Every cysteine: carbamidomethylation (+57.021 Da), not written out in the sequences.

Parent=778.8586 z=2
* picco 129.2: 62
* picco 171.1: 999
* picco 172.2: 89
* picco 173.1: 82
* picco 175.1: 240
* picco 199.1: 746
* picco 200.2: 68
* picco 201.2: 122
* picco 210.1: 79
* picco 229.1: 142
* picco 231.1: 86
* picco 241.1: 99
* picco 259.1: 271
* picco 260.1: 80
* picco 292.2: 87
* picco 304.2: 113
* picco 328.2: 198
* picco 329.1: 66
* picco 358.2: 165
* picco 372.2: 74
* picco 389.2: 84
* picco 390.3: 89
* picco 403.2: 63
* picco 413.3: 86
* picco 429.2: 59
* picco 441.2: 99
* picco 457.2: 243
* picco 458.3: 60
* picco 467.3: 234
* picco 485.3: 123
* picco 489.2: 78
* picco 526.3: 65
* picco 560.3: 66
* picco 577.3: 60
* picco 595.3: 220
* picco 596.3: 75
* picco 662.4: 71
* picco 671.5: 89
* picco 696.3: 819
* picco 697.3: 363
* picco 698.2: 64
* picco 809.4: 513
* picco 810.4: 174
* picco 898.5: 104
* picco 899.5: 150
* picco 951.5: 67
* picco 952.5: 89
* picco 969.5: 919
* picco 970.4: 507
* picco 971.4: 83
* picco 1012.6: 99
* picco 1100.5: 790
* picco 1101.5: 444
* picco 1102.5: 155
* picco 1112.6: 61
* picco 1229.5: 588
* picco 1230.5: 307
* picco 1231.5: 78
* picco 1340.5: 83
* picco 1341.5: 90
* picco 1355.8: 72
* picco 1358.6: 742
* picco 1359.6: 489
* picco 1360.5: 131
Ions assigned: 175.1 (y(1) +R) | 304.2 (y(2) +E) | 467.3 (y(3) +Y) | 595.3 (y(4) +Q) | 696.3 (y(5) +T) | 809.4 (y(6) +I) | 969.5 (y(7) +C) | 485.3 (y(7)²⁺) | 1100.5 (y(8) +M) | 1229.5 (y(9) +Q[+0.9840]) | 1358.6 (y(10) +E) | 199.1 (b(2) +VV) | 328.2 (b(3) +E) | 457.2 (b(4) +Q[+0.9840]) | 577.3 (y(4)-H2O) | 951.5 (y(7)-H2O) | 952.5 (y(7)-NH3) | 1340.5 (y(10)-H2O) | 1341.5 (y(10)-NH3) | 171.1 (a(2)) | 429.2 (a(4)) | 560.3 (a(5)) | 458.3 (b(4) iso1) | 596.3 (y(4) iso1) | 697.3 (y(5) iso1) | 810.4 (y(6) iso1) | 970.4 (y(7) iso1) | 1101.5 (y(8) iso1) | 1230.5 (y(9) iso1) | 1359.6 (y(10) iso1)
First choice: VVEQ[+0.9840]MCITQYER
Confidence: secure, 99%
Modifications: deamidation on Q4; Elemental formula: C65H105N17O23S2; Monoisotopic mass: 1555.7011 Da; Mass error: +1.0 ppm; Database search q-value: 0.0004; From protein: Major prion protein (PRNP, P04156); Observed mass: 1555.703 Da; Order taken from the database: none

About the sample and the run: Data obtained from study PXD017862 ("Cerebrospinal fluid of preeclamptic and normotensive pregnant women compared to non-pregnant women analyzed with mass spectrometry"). Organism: Homo sapiens. Experimental condition: material: cerebrospinal fluid. The sample was digested using trypsin. The peptide ions were fragmented by HCD; the mass spectrometer was Orbitrap Fusion Lumos. Fragment tolerance: 0.5 m/z.